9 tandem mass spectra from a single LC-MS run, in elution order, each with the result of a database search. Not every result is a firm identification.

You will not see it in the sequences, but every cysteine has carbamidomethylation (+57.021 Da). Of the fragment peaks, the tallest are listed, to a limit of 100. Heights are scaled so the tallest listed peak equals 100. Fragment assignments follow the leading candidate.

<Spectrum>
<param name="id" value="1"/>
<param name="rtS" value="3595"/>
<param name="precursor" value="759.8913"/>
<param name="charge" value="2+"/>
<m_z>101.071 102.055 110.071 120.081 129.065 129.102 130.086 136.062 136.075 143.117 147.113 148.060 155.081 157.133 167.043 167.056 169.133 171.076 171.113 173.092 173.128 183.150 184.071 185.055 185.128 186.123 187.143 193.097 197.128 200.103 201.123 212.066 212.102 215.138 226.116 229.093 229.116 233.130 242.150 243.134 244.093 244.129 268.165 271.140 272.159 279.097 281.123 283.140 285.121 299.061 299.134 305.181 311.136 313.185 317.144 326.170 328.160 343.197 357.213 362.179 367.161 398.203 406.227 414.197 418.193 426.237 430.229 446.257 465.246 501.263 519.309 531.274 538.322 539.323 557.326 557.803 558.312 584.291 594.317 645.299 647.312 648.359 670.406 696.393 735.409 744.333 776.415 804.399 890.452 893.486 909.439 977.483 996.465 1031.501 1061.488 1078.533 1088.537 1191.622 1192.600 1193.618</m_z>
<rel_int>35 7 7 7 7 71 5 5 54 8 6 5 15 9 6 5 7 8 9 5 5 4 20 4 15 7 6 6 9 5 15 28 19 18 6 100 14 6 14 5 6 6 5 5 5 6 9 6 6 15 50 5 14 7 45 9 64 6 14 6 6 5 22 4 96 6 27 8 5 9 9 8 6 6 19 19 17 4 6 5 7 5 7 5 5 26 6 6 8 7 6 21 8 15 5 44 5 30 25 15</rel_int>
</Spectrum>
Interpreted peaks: 147.113: y1, 305.181: y3, 406.227: y4, 519.309: y5, 648.359: y6, 776.415: y8, 890.452: y9, 977.483: y10, 1078.533: y11, 1191.622: y12, 229.093: b2, 328.160: b3, 129.102: y1-H2O, 130.086: y1-NH3, 212.066: b2-NH3, 311.136: b3-NH3, 272.159: internal-ITG, 102.055: immonium E
Top hit: NNVLTSNGAEITGTK [0.99]
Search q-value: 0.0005
Stretches of unproven order: G8-A9, G13-T14

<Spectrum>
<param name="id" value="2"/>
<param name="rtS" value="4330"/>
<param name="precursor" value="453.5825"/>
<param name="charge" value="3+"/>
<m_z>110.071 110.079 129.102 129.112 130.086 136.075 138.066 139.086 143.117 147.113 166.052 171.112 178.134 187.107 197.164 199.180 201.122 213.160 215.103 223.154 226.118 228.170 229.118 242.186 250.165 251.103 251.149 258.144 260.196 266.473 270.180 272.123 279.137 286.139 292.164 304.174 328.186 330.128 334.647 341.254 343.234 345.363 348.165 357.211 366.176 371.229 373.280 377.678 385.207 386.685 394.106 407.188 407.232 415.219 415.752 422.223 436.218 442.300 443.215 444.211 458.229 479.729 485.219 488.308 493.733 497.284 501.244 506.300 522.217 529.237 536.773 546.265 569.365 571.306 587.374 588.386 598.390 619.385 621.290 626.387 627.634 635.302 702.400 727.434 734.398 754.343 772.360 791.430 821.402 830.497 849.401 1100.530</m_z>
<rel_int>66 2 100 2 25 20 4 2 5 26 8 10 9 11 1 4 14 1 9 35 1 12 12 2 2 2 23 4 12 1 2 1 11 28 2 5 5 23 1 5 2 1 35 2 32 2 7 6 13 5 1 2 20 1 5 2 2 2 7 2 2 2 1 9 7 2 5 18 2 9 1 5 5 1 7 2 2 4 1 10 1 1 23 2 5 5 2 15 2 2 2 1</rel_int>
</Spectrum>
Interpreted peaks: 147.113: y1, 260.196: y2, 373.280: y3, 488.308: y4, 587.374: y5, 702.400: y6, 830.497: y7, 415.752: y7++, 497.284: y8++, 251.149: b2, 366.176: b3, 529.237: b4, 772.360: b6, 386.685: b6++, 436.218: b7++, 493.733: b8++, 129.102: y1-H2O, 130.086: y1-NH3, 242.186: y2-H2O, 569.365: y5-H2O, 348.165: b3-H2O, 754.343: b6-H2O, 377.678: b6-H2O++, 485.219: b8-NH3++, 223.154: a2, 501.244: a4, 187.107: internal-DV-CO, 201.122: internal-ID-CO, 215.103: internal-DV, 229.118: internal-ID, 292.164: internal-YK, 328.186: internal-VDL, 330.128: internal-DVD, 407.188: internal-DYK, 443.215: internal-DVDL, 522.217: internal-DYKD, 110.071: immonium H, 136.075: immonium Y
Top hit: HIDYKDVDLLK [0.99]
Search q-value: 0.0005
Stretches of unproven order: H1-I2

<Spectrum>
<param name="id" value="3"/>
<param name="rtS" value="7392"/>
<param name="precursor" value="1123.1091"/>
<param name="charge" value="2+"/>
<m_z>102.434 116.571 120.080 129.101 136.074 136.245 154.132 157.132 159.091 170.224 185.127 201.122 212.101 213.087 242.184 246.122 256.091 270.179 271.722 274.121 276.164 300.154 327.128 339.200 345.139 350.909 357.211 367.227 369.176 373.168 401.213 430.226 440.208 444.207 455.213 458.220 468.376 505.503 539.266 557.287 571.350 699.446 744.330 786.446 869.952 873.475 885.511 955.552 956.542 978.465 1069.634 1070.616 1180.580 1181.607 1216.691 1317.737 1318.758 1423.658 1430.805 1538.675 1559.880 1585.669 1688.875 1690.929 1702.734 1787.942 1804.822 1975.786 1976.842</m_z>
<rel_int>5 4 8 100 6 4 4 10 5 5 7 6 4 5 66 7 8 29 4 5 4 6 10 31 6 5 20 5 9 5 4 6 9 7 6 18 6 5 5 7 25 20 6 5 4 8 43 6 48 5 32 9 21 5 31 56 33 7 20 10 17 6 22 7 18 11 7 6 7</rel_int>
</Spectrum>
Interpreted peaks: 276.164: y2, 571.350: y5, 699.446: y6, 885.511: y8, 956.542: y9, 1069.634: y10, 1216.691: y11, 1317.737: y12, 1430.805: y13, 1559.880: y14, 185.127: b2, 300.154: b3, 458.220: b5, 557.287: b6, 369.176: b4-H2O, 440.208: b5-H2O, 157.132: a2, 430.226: a5, 373.168: internal-DSAV, 120.080: immonium F
Top hit: AIDSAVEELTFIAGQ[Deamidated]KPVVTR [0.98]
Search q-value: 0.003
Stretches of unproven order: A1-I2, S4-A5, G14-Q15, P17-V19, T20-R21

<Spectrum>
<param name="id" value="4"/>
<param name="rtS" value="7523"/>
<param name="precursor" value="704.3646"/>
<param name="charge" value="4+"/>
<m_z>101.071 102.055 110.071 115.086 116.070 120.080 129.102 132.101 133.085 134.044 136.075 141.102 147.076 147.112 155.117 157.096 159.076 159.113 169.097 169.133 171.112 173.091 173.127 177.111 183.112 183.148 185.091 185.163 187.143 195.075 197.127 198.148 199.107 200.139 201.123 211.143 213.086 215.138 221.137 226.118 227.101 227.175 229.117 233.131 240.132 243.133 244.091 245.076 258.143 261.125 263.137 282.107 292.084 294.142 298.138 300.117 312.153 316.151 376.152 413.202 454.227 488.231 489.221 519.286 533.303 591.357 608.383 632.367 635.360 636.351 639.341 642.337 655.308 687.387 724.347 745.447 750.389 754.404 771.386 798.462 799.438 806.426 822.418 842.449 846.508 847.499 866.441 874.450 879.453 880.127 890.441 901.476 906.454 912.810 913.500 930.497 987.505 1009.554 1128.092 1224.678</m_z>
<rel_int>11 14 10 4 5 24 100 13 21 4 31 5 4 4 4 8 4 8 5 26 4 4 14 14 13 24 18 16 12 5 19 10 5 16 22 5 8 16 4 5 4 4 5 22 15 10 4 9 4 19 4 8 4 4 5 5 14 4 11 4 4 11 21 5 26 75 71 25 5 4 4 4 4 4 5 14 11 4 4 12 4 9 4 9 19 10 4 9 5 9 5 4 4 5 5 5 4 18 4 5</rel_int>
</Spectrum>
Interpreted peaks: 533.303: y5, 632.367: y6, 745.447: y7, 846.508: y8, 1009.554: y9, 1224.678: y11, 913.500: y16++, 261.125: b2, 376.152: b3, 197.127: b2-CH4SO, 312.153: b3-CH4SO, 655.308: b6-H2O, 724.347: b7-CH4SO, 233.131: a2, 136.075: immonium Y
Top hit: M[Oxidation]LDPSIDSLMNKLDSKYTLVTVSAR isolated at M+1 [0.75] or M[Oxidation]LDPSIDSLMN[Deamidated]KLDSKYTLVTVSAR [0.15]
Either deamidation, or the instrument picked a heavier isotope.

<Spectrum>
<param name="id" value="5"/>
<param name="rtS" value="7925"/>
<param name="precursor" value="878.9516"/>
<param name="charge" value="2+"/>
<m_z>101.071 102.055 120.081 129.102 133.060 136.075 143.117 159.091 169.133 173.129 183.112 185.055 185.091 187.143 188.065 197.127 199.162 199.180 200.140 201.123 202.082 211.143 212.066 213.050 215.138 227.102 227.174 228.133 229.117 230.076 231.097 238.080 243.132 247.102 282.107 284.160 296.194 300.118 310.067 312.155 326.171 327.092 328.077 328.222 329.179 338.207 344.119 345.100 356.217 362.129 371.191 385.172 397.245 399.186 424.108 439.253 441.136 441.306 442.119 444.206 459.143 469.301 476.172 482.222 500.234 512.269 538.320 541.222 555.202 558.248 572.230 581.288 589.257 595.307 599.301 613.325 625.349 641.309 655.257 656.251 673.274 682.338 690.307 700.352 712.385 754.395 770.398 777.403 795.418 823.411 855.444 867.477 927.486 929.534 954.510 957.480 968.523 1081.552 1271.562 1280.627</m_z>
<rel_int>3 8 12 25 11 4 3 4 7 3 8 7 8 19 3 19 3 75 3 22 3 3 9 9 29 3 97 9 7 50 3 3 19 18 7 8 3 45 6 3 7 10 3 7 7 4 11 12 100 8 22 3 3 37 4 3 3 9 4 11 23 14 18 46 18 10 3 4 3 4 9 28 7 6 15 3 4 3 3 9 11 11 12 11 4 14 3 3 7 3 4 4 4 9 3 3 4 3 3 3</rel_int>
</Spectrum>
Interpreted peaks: 133.060: y1, 247.102: y2, 362.129: y3, 476.172: y4, 589.257: y5, 690.307: y6, 227.174: b2, 356.217: b3, 469.301: b4, 867.477: b8, 968.523: b9, 230.076: y2-NH3, 344.119: y3-H2O, 345.100: y3-NH3, 459.143: y4-NH3, 572.230: y5-NH3, 673.274: y6-NH3, 1271.562: y12-NH3, 338.207: b3-H2O, 199.180: a2, 328.222: a3, 441.306: a4, 173.129: internal-VT-CO, 183.112: internal-VT-H2O, 185.091: internal-PS, 187.143: internal-TL-CO, 197.127: internal-TL-H2O, 200.140: internal-LN-CO, 201.123: internal-VT, 211.143: internal-IP, 215.138: internal-TL, 228.133: internal-LN, 243.132: internal-LE, 282.107: internal-PSD-H2O, 300.118: internal-PSD, 329.179: internal-TLN, 399.186: internal-PSDV, 444.206: internal-TLND, 500.234: internal-PSDVT, 599.301: internal-PSDVTV, 102.055: immonium E
Top hit: LLEIPSDVTVTLNDNN [0.99]
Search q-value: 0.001
Stretches of unproven order: P5-V8

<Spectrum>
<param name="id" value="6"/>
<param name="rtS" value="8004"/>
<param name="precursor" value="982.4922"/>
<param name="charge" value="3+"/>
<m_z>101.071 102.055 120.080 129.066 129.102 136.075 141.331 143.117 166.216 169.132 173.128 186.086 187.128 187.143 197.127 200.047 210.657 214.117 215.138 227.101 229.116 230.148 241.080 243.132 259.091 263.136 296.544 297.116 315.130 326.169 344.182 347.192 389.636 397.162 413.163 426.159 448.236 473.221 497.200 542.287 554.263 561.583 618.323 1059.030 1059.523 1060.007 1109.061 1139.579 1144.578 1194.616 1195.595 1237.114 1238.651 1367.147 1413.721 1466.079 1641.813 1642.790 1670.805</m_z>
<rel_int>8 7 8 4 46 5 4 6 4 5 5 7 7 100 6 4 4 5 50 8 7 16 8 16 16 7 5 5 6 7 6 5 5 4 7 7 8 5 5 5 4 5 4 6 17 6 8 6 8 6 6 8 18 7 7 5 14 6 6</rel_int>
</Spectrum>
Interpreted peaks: 347.192: y3, 448.236: y4, 1641.813: y16, 1059.523: y20++, 1109.061: y21++, 1144.578: y22++, 1237.114: y24++, 215.138: b2, 344.182: b3, 473.221: b4, 197.127: b2-H2O, 326.169: b3-H2O, 187.143: a2, 186.086: internal-GQ, 229.116: internal-VE, 230.148: internal-TK, 241.080: internal-EE-H2O, 243.132: internal-LE, 259.091: internal-EE, 297.116: internal-EGQ-H2O, 315.130: internal-EGQ, 101.071: immonium Q, 102.055: immonium E, 120.080: immonium F
Top hit: TLEEGQAVSFEIVEGNRGPQAAN[Deamidated]VTKEA [0.30] or TLEEGQAVSFEIVEGN[Deamidated]RGPQAANVTKEA [0.30] or TLEEGQAVSFEIVEGNRGPQ[Deamidated]AANVTKEA [0.25] or anything else [0.15]
These differ only in where the modification sits.

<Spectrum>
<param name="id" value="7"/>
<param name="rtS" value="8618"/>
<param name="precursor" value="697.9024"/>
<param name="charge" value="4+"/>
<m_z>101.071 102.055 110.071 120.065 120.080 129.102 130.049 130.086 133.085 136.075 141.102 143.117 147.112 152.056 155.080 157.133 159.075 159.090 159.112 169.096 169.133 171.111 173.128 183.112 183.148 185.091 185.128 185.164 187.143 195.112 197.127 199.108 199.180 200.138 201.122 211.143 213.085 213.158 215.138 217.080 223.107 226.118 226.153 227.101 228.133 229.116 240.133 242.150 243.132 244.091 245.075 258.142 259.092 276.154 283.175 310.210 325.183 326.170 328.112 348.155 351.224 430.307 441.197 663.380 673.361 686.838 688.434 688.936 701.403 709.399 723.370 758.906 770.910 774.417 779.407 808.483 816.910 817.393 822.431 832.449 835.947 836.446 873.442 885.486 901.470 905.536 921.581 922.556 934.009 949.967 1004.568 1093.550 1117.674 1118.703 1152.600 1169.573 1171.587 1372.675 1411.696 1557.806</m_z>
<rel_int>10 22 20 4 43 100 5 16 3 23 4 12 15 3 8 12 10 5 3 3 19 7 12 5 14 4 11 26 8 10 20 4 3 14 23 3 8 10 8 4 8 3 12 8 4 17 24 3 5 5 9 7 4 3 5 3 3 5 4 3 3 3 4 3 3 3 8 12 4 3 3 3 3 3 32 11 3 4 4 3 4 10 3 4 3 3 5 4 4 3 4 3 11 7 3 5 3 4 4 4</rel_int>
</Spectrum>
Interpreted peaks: 147.112: y1, 276.154: y2, 673.361: y12++, 1557.806: y14, 779.407: y14++, 835.947: y15++, 885.486: y16++, 934.009: y17++, 213.158: b2, 808.483: b8, 921.581: b9, 1117.674: b11, 129.102: y1-H2O, 130.086: y1-NH3, 258.142: y2-H2O, 185.164: a2, 102.055: immonium E, 836.446: y15++ isotope
Top hit: LVEAGPKILPVLPDDLIERATASLEK isolated at M+1 [0.90]
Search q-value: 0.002
Stretches of unproven order: L1-V2, E3-I8, P13-D14, D15-L24

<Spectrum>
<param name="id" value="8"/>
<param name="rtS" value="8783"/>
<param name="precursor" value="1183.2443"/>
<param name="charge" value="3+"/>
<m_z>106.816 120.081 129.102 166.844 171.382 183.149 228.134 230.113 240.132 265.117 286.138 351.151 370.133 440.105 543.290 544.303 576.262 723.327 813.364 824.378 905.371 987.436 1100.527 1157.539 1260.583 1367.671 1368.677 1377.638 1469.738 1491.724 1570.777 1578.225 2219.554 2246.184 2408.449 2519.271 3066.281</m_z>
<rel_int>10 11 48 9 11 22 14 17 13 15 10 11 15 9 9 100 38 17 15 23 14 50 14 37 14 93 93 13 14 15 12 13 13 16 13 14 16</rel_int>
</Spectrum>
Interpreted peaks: 576.262: y5, 723.327: y6, 824.378: y7, 987.436: y8, 1100.527: y9, 1157.539: y10, 1367.671: y12, 1377.638: b12, 129.102: y1-H2O, 1260.583: b11-H2O, 265.117: a2, 286.138: internal-GLD, 120.081: immonium F, 1368.677: y12 isotope
Top hit: EYGLDEDTVKQVIQGSDVTTPLGLYTFGNEEK isolated at M+2 [0.90]
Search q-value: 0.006
Stretches of unproven order: E1-V12, I13-T20, P21-L22, G28-K32

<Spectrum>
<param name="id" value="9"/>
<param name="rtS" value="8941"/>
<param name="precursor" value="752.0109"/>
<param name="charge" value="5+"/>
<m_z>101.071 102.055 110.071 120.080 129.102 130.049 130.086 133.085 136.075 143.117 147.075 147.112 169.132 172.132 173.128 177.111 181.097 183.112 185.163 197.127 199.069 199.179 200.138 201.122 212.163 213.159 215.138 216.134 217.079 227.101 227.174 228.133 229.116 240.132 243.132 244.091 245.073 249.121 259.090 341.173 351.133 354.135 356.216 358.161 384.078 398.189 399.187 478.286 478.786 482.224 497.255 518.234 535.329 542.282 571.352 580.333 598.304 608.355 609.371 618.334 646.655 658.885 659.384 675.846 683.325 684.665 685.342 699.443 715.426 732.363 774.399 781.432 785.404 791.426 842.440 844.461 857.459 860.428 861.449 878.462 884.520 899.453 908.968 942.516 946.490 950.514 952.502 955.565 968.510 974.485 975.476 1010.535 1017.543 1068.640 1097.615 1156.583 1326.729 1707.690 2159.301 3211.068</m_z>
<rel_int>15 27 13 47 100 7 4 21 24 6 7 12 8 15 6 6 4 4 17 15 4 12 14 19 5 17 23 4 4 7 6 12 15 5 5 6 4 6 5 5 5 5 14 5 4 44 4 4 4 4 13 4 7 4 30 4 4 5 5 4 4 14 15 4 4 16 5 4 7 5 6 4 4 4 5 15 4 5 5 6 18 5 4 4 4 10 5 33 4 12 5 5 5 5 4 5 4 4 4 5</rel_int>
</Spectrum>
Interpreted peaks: 571.352: y5, 699.443: y6, 884.520: y8, 955.565: y9, 478.286: y9++, 1068.640: y10, 608.355: y11++, 658.885: y12++, 715.426: y13++, 844.461: y15++, 213.159: b2, 899.453: b9, 791.426: b16++, 952.502: b10-H2O, 185.163: a2, 244.091: internal-GDA, 358.161: internal-VEE, 101.071: immonium Q, 102.055: immonium E, 120.080: immonium F, 478.786: y9++ isotope, 659.384: y12++ isotope
Top hit: IVINMGVGDAVQNAKAIDSAVEELTFIAGQKPVVTR isolated at M+2 [0.90]
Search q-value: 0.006
Stretches of unproven order: I1-V2, I3-D9, A10-A16, I17-V21, G29-Q30, P32-R36

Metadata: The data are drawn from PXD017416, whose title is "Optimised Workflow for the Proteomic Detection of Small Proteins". The sample was sourced from Bacillus subtilis subsp. subtilis str. 168. The protease here was trypsin. Tandem mass spectra were obtained by HCD.